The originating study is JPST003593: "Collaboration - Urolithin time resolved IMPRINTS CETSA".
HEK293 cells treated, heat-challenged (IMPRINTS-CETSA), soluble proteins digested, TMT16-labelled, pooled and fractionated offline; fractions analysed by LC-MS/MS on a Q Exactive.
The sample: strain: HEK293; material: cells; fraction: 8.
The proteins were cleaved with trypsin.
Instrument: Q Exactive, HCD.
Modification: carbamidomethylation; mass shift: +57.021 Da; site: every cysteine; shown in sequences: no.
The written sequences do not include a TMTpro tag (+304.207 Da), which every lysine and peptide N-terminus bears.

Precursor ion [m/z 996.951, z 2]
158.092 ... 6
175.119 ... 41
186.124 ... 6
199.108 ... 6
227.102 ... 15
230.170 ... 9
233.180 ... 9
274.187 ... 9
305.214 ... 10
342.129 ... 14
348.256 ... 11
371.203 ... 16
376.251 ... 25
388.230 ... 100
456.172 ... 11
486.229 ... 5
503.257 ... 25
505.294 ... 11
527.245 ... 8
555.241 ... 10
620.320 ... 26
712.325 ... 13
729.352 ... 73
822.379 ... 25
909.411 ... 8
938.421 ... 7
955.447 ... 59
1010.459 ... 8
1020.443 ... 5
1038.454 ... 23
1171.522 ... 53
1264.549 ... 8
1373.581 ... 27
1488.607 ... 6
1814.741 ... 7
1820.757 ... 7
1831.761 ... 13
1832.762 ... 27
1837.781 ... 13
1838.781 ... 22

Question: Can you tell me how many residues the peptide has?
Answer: It contains 15 residues.

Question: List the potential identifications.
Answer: AEDSDSEPEPEDNVR (prob. 99%)

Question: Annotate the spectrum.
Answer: 175.119 is y1, 274.187 is y2, 388.230 is y3, 503.257 is y4, 729.352 is y6, 955.447 is y8, 1171.522 is y10, 1373.581 is y12, 1488.607 is y13, 376.251 is b1, 505.294 is b2, 620.320 is b3, 822.379 is b5, 909.411 is b6, 1038.454 is b7, 1264.549 is b9, 158.092 is y1-NH3, 371.203 is y3-NH3, 486.229 is y4-NH3, 712.325 is y6-NH3, 938.421 is y8-NH3, 1020.443 is b7-H2O, 348.256 is a1, 1010.459 is a7, 199.108 is int. EP-CO, 227.102 is int. EP, 342.129 is int. PED, 456.172 is int. PEDN, 555.241 is int. PEDNV, 305.214 is intact tag

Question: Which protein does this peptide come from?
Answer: 5'-3' exoribonuclease 2 (XRN2, Q9H0D6), residues 496 to 510.

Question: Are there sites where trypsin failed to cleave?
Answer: None were missed.